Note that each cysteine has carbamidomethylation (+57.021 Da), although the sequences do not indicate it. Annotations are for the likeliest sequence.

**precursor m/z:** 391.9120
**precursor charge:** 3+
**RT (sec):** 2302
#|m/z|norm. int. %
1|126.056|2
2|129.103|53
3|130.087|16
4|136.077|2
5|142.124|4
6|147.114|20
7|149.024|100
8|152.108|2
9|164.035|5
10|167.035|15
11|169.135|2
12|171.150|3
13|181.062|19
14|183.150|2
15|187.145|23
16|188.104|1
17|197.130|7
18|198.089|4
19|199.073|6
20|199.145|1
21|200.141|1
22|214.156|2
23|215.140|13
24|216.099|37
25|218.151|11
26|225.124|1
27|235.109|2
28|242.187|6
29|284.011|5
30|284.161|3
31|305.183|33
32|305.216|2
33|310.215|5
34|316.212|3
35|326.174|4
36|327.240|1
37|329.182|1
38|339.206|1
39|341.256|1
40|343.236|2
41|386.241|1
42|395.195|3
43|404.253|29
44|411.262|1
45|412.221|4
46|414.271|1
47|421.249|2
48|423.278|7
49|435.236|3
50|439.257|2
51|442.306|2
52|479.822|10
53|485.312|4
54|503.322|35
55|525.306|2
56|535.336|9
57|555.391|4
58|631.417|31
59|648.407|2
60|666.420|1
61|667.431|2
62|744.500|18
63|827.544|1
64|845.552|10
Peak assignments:
y1-H2O+	129.103
y1-NH3+	130.087
y1+	147.114
internal VV-CO	171.150
internal LT-CO	187.145
a2+	188.104
internal LT-H2O	197.130
b2-H2O+	198.089
b2-NH3+	199.073
internal VV	199.145
y2-H2O+	200.141
internal LT	215.140
b2+	216.099
y2+	218.151
internal LK	242.187
y3+	305.183
y6++	316.212
internal KVV	327.240
b3+	329.182
internal LKV	341.256
internal TLK	343.236
prec-NH3+++	386.241
y4+	404.253
b4-H2O+	412.221
y8-H2O++	414.271
y8++	423.278
internal TLKV	442.306
y9++	479.822
y5-H2O+	485.312
y5+	503.322
b5-H2O+	525.306
y10-NH3++	535.336
y6+	631.417
y7+	744.500
y8-H2O+	827.544
y8+	845.552
Putative peptide: SQLTLKVVSAK
Probability correct: 99%
Mods: none | Calculated mass: 1172.7129 Da | Mass error: +1.1 ppm | Share of listed intensity explained: 67%

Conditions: The sample derives from Homo sapiens. Digestion protease: trypsin. Fragmentation | HCD.